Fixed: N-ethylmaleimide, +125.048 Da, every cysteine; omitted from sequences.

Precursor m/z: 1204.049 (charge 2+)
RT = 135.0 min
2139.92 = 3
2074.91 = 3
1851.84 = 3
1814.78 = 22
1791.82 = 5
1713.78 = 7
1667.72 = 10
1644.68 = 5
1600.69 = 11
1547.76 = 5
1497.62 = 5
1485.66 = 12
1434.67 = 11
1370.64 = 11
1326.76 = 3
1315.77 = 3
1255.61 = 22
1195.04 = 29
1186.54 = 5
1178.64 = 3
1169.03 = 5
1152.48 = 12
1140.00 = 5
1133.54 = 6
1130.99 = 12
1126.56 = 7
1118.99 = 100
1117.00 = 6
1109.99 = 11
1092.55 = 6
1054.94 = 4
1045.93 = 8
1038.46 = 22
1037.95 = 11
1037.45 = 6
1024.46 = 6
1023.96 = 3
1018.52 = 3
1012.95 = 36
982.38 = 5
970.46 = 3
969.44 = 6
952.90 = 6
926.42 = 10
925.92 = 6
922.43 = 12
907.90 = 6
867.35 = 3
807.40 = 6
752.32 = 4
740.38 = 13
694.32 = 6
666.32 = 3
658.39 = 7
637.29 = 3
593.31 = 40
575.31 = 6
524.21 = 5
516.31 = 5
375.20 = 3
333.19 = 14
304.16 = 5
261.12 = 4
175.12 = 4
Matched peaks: 1118.99 -> y18²⁺; 593.31 -> y4; 1012.95 -> y16²⁺; 1195.04 -> precursor-H2O²⁺; 1038.46 -> b18²⁺ isotope; 1814.78 -> b16; 1255.61 -> y9; 333.19 -> y2; 740.38 -> y5; 1152.48 -> b11; 922.43 -> b9; 1130.99 -> b19²⁺; 1485.66 -> y11; 1600.69 -> y12; 1370.64 -> y10; 1109.99 -> y18-H2O²⁺; 1037.95 -> b18²⁺; 1667.72 -> b15; 926.42 -> y14²⁺ isotope; 1713.78 -> y13; 1126.56 -> y8; 907.90 -> b16²⁺; 807.40 -> b8; 694.32 -> b7; 1037.45 -> b10; 925.92 -> y14²⁺; 969.44 -> y15²⁺; 524.21 -> internal-PDSSH; 261.12 -> internal-PY; 2074.91 -> b18; 970.46 -> y7; 666.32 -> a7; 637.29 -> internal-PDSSHL; 2139.92 -> y17
Candidate sequences:
1. AVPDSSHLDDDERTEFPYWK (99%)
Mods: none | Formula: C107H151N27O37 | Theoretical neutral mass: 2406.0764 Da | Intensity explained: 77% | Measured neutral mass: 2406.083 Da

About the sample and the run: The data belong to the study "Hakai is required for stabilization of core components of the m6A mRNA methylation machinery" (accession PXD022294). The sample analysed here came from Drosophila melanogaster. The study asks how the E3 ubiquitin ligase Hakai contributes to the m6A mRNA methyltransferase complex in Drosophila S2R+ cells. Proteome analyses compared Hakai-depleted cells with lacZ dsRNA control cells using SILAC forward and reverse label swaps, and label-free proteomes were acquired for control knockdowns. Sample conditions: strain: S2R+; material: cells; genotype: control knockdown (lacZ dsRNA). For digestion, trypsin was used. Measured on Q Exactive Plus (HCD).